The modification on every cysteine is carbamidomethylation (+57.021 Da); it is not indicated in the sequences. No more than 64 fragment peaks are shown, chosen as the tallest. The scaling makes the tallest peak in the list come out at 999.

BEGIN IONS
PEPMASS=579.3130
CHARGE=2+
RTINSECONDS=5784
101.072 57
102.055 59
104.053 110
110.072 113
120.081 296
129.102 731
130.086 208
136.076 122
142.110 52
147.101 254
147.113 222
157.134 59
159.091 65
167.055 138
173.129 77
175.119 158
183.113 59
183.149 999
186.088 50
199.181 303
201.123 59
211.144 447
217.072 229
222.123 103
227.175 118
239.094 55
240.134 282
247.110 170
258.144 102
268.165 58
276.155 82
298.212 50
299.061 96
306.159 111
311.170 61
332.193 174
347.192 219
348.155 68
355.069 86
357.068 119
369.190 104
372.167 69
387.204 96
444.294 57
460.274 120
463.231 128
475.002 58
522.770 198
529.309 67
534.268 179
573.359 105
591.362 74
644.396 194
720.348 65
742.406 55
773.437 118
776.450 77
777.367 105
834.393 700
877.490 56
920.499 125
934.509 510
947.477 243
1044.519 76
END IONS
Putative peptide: LPIGGWAMGQK, probability 99%
PTMs: none | Chemical formula: C53H84N14O13S | Precursor mass error: +4.4 ppm | Cleavages seen: 9 of 10 | Precursor neutral mass: 1156.611 Da | Residues whose order the peaks leave open: G9-Q10
Matched peaks:
183.149 → a2
129.102 → y1-H2O
834.393 → y8
211.144 → b2
947.477 → y9
147.113 → y1
130.086 → y1-NH3
522.770 → y10^2
534.268 → y5
332.193 → y3
463.231 → y4
104.053 → immonium M
777.367 → y7
258.144 → y2-NH3
1044.519 → y10
372.167 → int GGWA
720.348 → y6
159.091 → immonium W
268.165 → int PIG
101.072 → immonium Q

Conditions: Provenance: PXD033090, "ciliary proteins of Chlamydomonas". Sample organism: Chlamydomonas reinhardtii. Sample conditions: strain: 21gr (CC-1690, mt+); genotype: wild type; material: cilia. Protease for the digest: trypsin. The fragmentation method was HCD, and the measurements were made on Q Exactive HF.